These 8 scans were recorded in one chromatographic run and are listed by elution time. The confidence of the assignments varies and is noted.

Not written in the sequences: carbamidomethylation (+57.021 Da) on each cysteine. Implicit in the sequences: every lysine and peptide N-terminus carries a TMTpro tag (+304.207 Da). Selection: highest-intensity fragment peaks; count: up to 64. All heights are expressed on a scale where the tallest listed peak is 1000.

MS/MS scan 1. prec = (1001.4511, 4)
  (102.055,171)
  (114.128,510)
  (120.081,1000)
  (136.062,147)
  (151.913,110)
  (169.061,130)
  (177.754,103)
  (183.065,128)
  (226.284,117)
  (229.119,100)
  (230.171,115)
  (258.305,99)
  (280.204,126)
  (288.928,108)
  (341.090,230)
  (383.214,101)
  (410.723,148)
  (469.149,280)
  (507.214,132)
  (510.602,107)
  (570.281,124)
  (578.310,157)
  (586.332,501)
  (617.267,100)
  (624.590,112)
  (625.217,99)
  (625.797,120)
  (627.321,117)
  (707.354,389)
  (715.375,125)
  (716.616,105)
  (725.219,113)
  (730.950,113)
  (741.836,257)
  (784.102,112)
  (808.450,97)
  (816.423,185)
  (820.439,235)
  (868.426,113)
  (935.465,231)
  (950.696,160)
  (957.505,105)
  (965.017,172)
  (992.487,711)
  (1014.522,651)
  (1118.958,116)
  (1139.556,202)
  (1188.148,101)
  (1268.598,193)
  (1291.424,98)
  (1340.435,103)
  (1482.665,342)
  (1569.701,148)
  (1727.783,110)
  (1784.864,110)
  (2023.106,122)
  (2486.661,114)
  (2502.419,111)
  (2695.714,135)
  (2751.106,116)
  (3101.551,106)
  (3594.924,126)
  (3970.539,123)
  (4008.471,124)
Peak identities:
| m/z | ion |
|---|---|
| 102.055 | immonium E |
| 120.081 | immonium F |
| 229.119 | int. LD |
| 341.090 | int. PY[+79.9663] |
| 469.149 | int. PY[+79.9663]Q |
| 578.310 | b3 |
| 586.332 | y5 |
| 707.354 | b4 |
| 715.375 | y6 |
| 741.836 | y12^2 |
| 816.423 | y7 |
| 820.439 | b5 |
| 935.465 | b6 |
| 992.487 | b7 |
| 1014.522 | y9 |
| 1139.556 | b8 |
| 1268.598 | b9 |
| 1482.665 | y12 |
| 1569.701 | y13 |
First choice: SGEELDGFEGEASSTSMISGASSPY[+79.9663]QPTTEPVSQR (high, 90%)

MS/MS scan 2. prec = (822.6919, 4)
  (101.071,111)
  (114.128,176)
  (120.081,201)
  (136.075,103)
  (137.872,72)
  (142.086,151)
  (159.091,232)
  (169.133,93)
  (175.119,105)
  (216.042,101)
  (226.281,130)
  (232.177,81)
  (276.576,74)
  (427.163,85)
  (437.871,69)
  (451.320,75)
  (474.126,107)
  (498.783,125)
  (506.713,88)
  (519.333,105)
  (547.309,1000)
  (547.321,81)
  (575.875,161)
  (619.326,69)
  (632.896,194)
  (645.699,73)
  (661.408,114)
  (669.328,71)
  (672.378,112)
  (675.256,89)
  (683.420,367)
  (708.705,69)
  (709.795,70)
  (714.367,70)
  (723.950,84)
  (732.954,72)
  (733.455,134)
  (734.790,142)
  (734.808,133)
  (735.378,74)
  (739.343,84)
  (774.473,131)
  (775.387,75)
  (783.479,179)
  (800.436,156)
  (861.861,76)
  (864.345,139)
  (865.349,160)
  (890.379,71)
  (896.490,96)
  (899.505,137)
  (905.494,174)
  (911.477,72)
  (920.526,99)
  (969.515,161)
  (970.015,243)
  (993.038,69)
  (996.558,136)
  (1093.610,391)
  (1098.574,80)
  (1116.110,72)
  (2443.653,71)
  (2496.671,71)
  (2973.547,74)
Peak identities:
| m/z | ion |
|---|---|
| 101.071 | immonium Q |
| 136.075 | immonium Y |
| 159.091 | immonium W |
| 175.119 | y1 |
| 216.042 | immonium Y(ph) |
| 474.126 | int. TY[+79.9663]E |
| 498.783 | y9^2 |
| 519.333 | b4^2 |
| 547.309 | y10^2 |
| 575.875 | b5^2 |
| 632.896 | b6^2 |
| 672.378 | y6 |
| 683.420 | b7^2 |
| 723.950 | b8-H2O^2 |
| 732.954 | b8^2 |
| 774.473 | b9-H2O^2 |
| 783.479 | b9^2 |
| 800.436 | y7 |
| 899.505 | y8 |
| 969.515 | b11^2 |
| 970.015 | b11^2 M+1 |
| 996.558 | y9 |
| 1093.610 | y10 |
First choice: KNVSINTVTY[+79.9663]EWAPPVQNQALAR (high, 95%)

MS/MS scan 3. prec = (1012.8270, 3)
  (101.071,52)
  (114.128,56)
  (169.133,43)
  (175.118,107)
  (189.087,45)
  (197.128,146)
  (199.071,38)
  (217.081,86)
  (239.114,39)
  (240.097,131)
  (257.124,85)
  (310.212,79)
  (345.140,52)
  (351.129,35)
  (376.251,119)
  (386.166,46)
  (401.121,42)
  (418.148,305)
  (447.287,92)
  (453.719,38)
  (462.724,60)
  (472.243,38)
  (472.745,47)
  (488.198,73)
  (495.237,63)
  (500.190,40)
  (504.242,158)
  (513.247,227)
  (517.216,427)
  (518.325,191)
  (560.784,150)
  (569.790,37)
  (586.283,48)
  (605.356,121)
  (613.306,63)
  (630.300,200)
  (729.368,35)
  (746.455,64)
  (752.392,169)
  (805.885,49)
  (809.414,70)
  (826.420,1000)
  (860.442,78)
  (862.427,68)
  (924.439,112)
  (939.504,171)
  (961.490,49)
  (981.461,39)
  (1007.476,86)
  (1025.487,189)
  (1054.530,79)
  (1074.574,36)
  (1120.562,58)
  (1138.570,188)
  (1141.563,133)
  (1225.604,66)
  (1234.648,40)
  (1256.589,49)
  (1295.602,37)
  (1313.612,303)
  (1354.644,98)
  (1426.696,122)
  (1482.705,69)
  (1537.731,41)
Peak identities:
| m/z | ion |
|---|---|
| 101.071 | immonium Q |
| 169.133 | int. PV-CO |
| 175.118 | y1 |
| 189.087 | int. DT-CO |
| 197.128 | int. PV |
| 199.071 | int. DT-H2O |
| 217.081 | int. DT |
| 257.124 | int. QQ |
| 310.212 | int. IPV |
| 345.140 | int. SEQ |
| 376.251 | b1 |
| 386.166 | int. EQQ |
| 401.121 | y2-NH3 |
| 418.148 | y2 |
| 447.287 | b2 |
| 500.190 | y3-NH3 |
| 517.216 | y3 |
| 518.325 | b3 |
| 605.356 | b4 |
| 630.300 | y4 |
| 729.368 | y5 |
| 752.392 | b5 |
| 809.414 | b6 |
| 826.420 | y6 |
| 860.442 | b7-CH4SO |
| 924.439 | b7 |
| 939.504 | y7 |
| 961.490 | b8-CH4SO |
| 1007.476 | b8-H2O |
| 1025.487 | b8 |
| 1054.530 | y8 |
| 1074.574 | b9-CH4SO |
| 1120.562 | b9-H2O |
| 1138.570 | b9 |
| 1141.563 | y9 |
| 1225.604 | b10 |
| 1256.589 | y10 |
| 1313.612 | y11 |
| 1354.644 | b11 |
| 1426.696 | y12 |
| 1482.705 | b12 |
| 1537.731 | y13-NH3 |
First choice: AAASM[+15.9949]GDTLSEQQLGDSDIPVIVY[+79.9663]R (very high, 99%)

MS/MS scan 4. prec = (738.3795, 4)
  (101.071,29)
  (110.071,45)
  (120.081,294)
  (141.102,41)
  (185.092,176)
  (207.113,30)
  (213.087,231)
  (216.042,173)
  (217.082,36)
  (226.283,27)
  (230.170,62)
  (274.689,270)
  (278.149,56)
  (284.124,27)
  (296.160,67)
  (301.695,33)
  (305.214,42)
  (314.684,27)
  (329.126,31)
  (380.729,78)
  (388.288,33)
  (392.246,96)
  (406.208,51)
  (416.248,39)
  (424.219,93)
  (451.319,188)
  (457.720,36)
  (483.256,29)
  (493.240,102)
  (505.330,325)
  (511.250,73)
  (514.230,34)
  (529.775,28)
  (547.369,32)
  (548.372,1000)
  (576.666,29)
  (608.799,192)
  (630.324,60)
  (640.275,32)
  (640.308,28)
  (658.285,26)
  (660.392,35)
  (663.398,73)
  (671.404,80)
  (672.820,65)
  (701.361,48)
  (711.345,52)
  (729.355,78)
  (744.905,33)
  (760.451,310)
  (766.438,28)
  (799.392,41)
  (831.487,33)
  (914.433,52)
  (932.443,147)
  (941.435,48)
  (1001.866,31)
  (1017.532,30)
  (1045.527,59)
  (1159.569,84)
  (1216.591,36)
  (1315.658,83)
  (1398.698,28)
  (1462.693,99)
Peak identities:
| m/z | ion |
|---|---|
| 101.071 | immonium Q |
| 120.081 | immonium F |
| 185.092 | int. PS |
| 213.087 | int. PD |
| 216.042 | immonium Y(ph) |
| 274.689 | y2^2 |
| 278.149 | int. PPT-H2O |
| 284.124 | int. APD |
| 296.160 | int. PPT |
| 305.214 | tag ion |
| 380.729 | y4^2 |
| 392.246 | b1 |
| 416.248 | y5^2 |
| 424.219 | int. PPTQ |
| 451.319 | y1 |
| 505.330 | b2 |
| 511.250 | int. PPTQS |
| 548.372 | y2 |
| 663.398 | y3 |
| 671.404 | b4-H2O |
| 744.905 | y11^2 |
| 760.451 | y4 |
| 831.487 | y5 |
| 914.433 | b5-H2O |
| 932.443 | b5 |
| 1017.532 | a6 |
| 1045.527 | b6 |
| 1159.569 | b7 |
| 1216.591 | b8 |
| 1315.658 | b9 |
| 1398.698 | b10-CH4SO |
| 1462.693 | b10 |
First choice: SLPSY[+79.9663]LNGVM[+15.9949]PPTQSFAPDPK (very high, 99%)

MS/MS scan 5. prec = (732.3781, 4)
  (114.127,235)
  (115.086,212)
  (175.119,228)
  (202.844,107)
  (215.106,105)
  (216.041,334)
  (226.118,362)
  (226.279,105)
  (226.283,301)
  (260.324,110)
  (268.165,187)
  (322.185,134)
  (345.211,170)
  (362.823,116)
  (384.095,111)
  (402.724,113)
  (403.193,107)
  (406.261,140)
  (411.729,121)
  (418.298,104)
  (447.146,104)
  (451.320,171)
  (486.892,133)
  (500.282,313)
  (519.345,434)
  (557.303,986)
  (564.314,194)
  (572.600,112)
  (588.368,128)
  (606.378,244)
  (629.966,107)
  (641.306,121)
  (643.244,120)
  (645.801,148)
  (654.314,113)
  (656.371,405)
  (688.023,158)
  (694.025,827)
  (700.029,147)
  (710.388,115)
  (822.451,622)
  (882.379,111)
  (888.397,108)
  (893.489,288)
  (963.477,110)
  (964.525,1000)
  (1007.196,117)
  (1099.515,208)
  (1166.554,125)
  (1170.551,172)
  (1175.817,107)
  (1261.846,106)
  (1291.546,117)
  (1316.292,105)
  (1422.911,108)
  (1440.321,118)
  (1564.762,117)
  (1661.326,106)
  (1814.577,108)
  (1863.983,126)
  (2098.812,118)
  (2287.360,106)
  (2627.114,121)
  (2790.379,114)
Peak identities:
| m/z | ion |
|---|---|
| 175.119 | y1 |
| 216.041 | immonium Y(ph) |
| 226.118 | int. PQ |
| 268.165 | int. PGL |
| 406.261 | b1 |
| 500.282 | y4 |
| 519.345 | b2 |
| 557.303 | y5 |
| 564.314 | int. PQPGLA |
| 588.368 | b3-H2O |
| 606.378 | b3 |
| 656.371 | y6 |
| 822.451 | b5 |
| 893.489 | b6 |
| 964.525 | b7 |
| 1099.515 | y9 |
| 1170.551 | y10 |
First choice: TLSTDAAPQPGLATQAY[+79.9663]SLVGPEVR (very high, 99%)

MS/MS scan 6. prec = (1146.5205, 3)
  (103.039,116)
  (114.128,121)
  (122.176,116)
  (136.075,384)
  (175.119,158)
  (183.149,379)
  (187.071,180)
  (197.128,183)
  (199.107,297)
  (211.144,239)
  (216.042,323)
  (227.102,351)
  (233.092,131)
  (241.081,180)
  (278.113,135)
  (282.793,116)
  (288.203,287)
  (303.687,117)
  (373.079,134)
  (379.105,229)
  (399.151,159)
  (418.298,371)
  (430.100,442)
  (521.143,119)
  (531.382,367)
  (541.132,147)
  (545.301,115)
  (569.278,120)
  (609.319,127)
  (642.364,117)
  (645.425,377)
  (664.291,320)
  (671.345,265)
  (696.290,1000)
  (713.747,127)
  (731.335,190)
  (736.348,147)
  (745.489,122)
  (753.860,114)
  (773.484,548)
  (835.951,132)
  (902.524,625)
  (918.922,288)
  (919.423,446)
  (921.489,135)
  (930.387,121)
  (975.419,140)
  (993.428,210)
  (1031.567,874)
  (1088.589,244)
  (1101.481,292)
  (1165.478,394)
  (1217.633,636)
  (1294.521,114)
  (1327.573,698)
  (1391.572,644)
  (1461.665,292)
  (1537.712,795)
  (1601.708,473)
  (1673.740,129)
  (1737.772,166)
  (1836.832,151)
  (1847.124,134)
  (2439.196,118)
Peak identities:
| m/z | ion |
|---|---|
| 136.075 | immonium Y |
| 175.119 | y1 |
| 183.149 | int. PI-CO |
| 187.071 | int. EG |
| 197.128 | int. VP |
| 199.107 | int. PE-CO |
| 211.144 | int. PI |
| 216.042 | immonium Y(ph) |
| 227.102 | int. PE |
| 278.113 | int. YN |
| 288.203 | y2 |
| 373.079 | int. EY[+79.9663] |
| 399.151 | int. PEGD |
| 418.298 | b1 |
| 430.100 | int. GEY[+79.9663] |
| 521.143 | int. Y[+79.9663]YN |
| 531.382 | b2 |
| 645.425 | b3 |
| 664.291 | y12-CH4SO^2 |
| 671.345 | y6-CH4SO |
| 696.290 | y12^2 |
| 745.489 | a4 |
| 773.484 | b4 |
| 902.524 | b5 |
| 975.419 | y8-H2O |
| 993.428 | y8 |
| 1031.567 | b6 |
| 1088.589 | b7 |
| 1101.481 | y10-CH4SO |
| 1165.478 | y10 |
| 1217.633 | b8 |
| 1294.521 | y11 |
| 1327.573 | y12-CH4SO |
| 1391.572 | y12 |
| 1537.712 | y14-CH4SO |
| 1601.708 | y14 |
| 1737.772 | b11 |
| 1836.832 | b12 |
First choice: LLNQEEGEY[+79.9663]YNVPIPEGDEEGNM[+15.9949]ELR (low, 55%); alternatively LLNQEEGEYY[+79.9663]NVPIPEGDEEGNM[+15.9949]ELR (low, 45%)
The doubt is over which residue is modified.

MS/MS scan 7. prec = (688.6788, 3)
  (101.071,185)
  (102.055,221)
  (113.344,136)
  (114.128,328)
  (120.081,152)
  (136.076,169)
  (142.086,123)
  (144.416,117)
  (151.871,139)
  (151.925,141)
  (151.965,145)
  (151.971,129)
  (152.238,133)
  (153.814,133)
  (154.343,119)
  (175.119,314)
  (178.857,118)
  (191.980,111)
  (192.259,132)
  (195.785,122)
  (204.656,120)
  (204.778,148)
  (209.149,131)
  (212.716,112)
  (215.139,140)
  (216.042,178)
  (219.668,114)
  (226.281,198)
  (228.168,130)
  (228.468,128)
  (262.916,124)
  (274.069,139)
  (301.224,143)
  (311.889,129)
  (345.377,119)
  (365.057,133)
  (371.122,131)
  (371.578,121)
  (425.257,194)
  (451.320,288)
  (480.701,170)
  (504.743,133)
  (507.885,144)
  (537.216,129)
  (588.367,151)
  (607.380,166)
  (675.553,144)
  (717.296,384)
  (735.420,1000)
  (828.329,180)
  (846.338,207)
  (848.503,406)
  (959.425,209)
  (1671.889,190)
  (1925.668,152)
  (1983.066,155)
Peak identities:
| m/z | ion |
|---|---|
| 101.071 | immonium Q |
| 102.055 | immonium E |
| 136.076 | immonium Y |
| 175.119 | y1 |
| 216.042 | immonium Y(ph) |
| 588.367 | b3-H2O |
| 717.296 | y5 |
| 735.420 | b4 |
| 828.329 | y6-H2O |
| 846.338 | y6 |
| 848.503 | b5 |
| 959.425 | y7 |
First choice: SLTELQELEAVY[+79.9663]ER (high, 90%)

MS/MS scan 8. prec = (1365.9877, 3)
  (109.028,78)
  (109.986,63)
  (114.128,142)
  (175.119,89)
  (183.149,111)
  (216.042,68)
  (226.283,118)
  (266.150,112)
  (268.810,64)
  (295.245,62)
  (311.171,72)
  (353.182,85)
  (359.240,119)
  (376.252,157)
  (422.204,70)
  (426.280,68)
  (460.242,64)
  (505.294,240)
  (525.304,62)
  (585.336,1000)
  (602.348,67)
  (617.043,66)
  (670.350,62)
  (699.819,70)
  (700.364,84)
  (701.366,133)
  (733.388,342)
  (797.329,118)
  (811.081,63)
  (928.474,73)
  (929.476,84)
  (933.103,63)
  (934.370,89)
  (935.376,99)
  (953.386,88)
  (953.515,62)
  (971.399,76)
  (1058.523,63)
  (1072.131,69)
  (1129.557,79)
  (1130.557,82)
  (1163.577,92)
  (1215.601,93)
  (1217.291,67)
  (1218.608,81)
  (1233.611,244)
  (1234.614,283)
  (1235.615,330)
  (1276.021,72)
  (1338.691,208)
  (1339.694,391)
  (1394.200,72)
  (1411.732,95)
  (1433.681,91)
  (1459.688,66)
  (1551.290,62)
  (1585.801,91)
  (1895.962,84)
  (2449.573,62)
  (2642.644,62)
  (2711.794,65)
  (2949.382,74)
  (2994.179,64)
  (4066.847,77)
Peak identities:
| m/z | ion |
|---|---|
| 175.119 | y1 |
| 216.042 | immonium Y(ph) |
| 266.150 | int. APP |
| 311.171 | int. PVN |
| 353.182 | int. SAPP |
| 359.240 | y3 |
| 376.252 | b1 |
| 505.294 | b2 |
| 585.336 | y5 |
| 602.348 | b3 |
| 700.364 | y6 |
| 733.388 | b4 |
| 928.474 | y8 |
| 929.476 | y8 M+1 |
| 1215.601 | b10-H2O |
| 1233.611 | b10 |
| 1234.614 | b10 M+1 |
| 1235.615 | b10 M+2 |
| 1338.691 | y12 |
First choice: AEPMPSASSAPPASSLY[+79.9663]SSPVNSSAPLAEDIDPELAR (low, 50%); alternatively AEPMPSASSAPPASSLYSS[+79.9663]PVNSSAPLAEDIDPELAR (very low, 15%); alternatively AEPMPSASSAPPASSLYSSPVNS[+79.9663]SAPLAEDIDPELAR (very low, 5%); alternatively AEPMPSASSAPPASSLYSSPVNSS[+79.9663]APLAEDIDPELAR (very low, 5%)
The doubt is over which residue is modified.

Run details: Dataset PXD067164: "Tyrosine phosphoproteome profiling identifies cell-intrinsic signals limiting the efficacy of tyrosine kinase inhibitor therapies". The analysed material came from Homo sapiens. Urea lysis, reduction/alkylation, trypsin digestion, C18 desalting, TMTpro labelling and pooling, anti-phosphotyrosine (4G10, PT-66) immunoprecipitation plus Fe-NTA enrichment; 140-min C18 nanoLC gradient, DDA on Orbitrap Exploris 480. Sample details: material: cultured cancer cells; medium: RPMI-1640 with 10% FBS; extract: phosphotyrosine peptide immunoprecipitation then Fe-NTA enrichment. The proteins underwent trypsin digestion. Spectra were acquired by HCD fragmentation; the instrument was Orbitrap Exploris 480.